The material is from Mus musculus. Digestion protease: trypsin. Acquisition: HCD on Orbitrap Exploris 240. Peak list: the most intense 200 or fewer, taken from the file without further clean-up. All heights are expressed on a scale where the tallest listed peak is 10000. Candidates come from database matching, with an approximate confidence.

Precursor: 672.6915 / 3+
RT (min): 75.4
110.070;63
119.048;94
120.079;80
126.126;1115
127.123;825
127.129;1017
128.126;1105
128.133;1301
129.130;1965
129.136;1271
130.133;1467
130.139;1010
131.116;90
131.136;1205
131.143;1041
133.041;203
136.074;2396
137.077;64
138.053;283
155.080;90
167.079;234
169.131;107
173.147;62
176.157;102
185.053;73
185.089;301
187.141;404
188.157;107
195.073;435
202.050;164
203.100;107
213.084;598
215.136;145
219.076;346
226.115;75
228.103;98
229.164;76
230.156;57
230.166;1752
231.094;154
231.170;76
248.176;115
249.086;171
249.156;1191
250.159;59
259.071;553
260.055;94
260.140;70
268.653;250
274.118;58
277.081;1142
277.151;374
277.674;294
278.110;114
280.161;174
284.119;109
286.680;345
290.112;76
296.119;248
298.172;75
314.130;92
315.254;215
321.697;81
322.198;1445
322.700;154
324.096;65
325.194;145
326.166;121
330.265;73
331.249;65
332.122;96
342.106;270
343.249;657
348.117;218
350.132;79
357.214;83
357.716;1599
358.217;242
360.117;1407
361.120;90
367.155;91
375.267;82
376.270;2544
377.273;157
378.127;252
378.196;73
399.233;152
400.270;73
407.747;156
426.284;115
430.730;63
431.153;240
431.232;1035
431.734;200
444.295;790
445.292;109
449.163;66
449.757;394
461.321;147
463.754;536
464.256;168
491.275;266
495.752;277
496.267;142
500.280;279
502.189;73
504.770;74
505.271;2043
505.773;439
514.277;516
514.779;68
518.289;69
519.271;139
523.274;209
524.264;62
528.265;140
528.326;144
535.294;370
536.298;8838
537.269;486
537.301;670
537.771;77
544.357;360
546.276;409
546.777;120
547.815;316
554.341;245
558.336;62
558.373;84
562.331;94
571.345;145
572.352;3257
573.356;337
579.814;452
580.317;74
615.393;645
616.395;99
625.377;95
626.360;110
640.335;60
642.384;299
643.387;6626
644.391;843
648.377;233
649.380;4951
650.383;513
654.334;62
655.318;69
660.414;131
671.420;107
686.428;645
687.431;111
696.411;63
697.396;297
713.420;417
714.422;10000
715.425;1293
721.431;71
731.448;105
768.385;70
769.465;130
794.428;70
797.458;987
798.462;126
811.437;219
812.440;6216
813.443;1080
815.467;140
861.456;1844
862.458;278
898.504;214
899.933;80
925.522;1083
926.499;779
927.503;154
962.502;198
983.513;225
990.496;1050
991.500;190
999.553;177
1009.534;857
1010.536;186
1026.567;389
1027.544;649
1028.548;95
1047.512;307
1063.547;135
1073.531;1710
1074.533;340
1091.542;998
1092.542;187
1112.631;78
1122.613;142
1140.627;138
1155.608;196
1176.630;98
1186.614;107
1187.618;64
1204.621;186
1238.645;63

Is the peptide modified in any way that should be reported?
Yes, it carries a TMT 6/10/11-plex tag on the N-terminus, oxidation on M6, carbamidomethylation on C12 and a TMT 6/10/11-plex tag on K13.

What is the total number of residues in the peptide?
The peptide has 13 residues.

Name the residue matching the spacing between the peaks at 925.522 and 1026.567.
Gap of 101.045 observed, consistent with residue mass 101.048 for threonine (T).

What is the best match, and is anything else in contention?
(+229.16)-ITQAAM(+15.99)ETIYLC(+57.02)K(+229.16) (confidence 99%)

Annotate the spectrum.
376.27 [y1], 536.30 [y2], 268.65 [y2²⁺], 649.38 [y3], 325.19 [y3²⁺], 812.44 [y4], 925.52 [y5], 1026.57 [y6], 1155.61 [y7], 343.25 [b1], 444.30 [b2], 572.35 [b3], 643.39 [b4], 714.42 [b5], 861.46 [b6], 990.50 [b7], 1091.54 [b8], 1204.62 [b9], 518.29 [y2-H2O], 519.27 [y2-NH3], 260.14 [y2-NH3²⁺], 794.43 [y4-H2O], 1009.53 [y6-NH3], 505.27 [y6-NH3²⁺], 1238.65 [y8-CH4SO], 426.28 [b2-H2O], 554.34 [b3-H2O], 625.38 [b4-H2O], 626.36 [b4-NH3], 696.41 [b5-H2O], 697.40 [b5-NH3], 797.46 [b6-CH4SO], 926.50 [b7-CH4SO], 1027.54 [b8-CH4SO], 1073.53 [b8-H2O], 1140.63 [b9-CH4SO], 1186.61 [b9-H2O], 315.25 [a1], 544.36 [a3], 615.39 [a4], 686.43 [a5], 962.50 [a7], 1063.55 [a8], 1176.63 [a9], 187.14 [TI-CO internal], 203.10 [ET-CO internal], 213.08 [ET-H2O internal], 215.14 [TI internal], 219.08 [AM(+15.99) internal], 231.09 [ET internal], 249.09 [M(+15.99)E-CO internal], 249.16 [IY-CO internal], 259.07 [M(+15.99)E-H2O internal], 274.12 [LC(+57.02) internal], 277.08 [M(+15.99)E internal], 277.15 [IY internal], 290.11 [AAM(+15.99) internal], 348.12 [AM(+15.99)E internal], 360.12 [M(+15.99)ET-H2O internal], 378.13 [M(+15.99)ET internal], 378.20 [TIY internal], 449.16 [AM(+15.99)ET internal], 491.28 [TIYL internal], 133.04 [imm C(cam)], 136.07 [imm Y], 230.17 [whole tag], 126.13 [reporter], 127.12 [reporter], 127.13 [reporter], 128.13 [reporter], 128.13 [reporter], 129.13 [reporter], 129.14 [reporter], 130.13 [reporter], 130.14 [reporter], 131.14 [reporter], 131.14 [reporter], 137.08 [imm Y iso1], 231.17 [whole tag iso1], 250.16 [IY-CO internal iso1], 361.12 [M(+15.99)ET-H2O internal iso1], 377.27 [y1 iso1], 505.77 [y6-NH3²⁺ iso1], 537.30 [y2 iso1], 573.36 [b3 iso1], 616.40 [a4 iso1], 644.39 [b4 iso1], 650.38 [y3 iso1], 687.43 [a5 iso1], 715.43 [b5 iso1], 798.46 [b6-CH4SO iso1], 813.44 [y4 iso1], 862.46 [b6 iso1], 927.50 [b7-CH4SO iso1], 991.50 [b7 iso1], 1010.54 [y6-NH3 iso1], 1028.55 [b8-CH4SO iso1], 1074.53 [b8-H2O iso1], 1092.54 [b8 iso1], 1187.62 [b9-H2O iso1]

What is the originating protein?
Protein RUFY3 (Rufy3, Q9D394), residues 18 to 30 (other genes whose proteins hold it: 1).

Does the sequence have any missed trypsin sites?
The peptide contains none.

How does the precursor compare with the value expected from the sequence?
Calculation gives m/z 672.7018, hence an error of -15.4 ppm.